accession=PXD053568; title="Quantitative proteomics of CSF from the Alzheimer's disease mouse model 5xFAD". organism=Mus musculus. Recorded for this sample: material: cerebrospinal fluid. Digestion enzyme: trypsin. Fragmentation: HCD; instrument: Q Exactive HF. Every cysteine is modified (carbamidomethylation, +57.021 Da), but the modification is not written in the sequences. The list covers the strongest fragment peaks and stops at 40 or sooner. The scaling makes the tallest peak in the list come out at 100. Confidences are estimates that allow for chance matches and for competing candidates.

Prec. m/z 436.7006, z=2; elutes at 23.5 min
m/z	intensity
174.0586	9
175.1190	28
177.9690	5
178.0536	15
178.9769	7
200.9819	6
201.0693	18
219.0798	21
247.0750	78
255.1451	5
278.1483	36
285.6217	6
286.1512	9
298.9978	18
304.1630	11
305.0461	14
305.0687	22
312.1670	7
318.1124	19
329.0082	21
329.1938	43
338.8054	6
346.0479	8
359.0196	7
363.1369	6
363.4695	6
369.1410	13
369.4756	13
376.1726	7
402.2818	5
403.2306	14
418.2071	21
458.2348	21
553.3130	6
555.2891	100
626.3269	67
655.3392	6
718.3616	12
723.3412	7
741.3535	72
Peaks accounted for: 175.1190 (y1); 329.1938 (y3); 458.2348 (y4); 555.2891 (y5); 278.1483 (y5²⁺); 626.3269 (y6); 741.3535 (y7); 247.0750 (b2); 318.1124 (b3); 255.1451 (y2-NH3); 312.1670 (y3-NH3); 723.3412 (y7-H2O); 219.0798 (a2)
Sequence: MDAPEGPR
Confidence: high, 99%
Competing matches: none
PTMs: none; Elemental formula: C35H57N11O13S; Error: +1.0 ppm; Share of listed intensity explained: 64%; Cleavages seen: 6 of 7; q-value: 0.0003; Source protein: Brevican core protein (Bcan, Q61361); Neutral mass: 871.387 Da; Cleavage: one end was not made by the enzyme; Order not fixed by the main ion series: G6-P7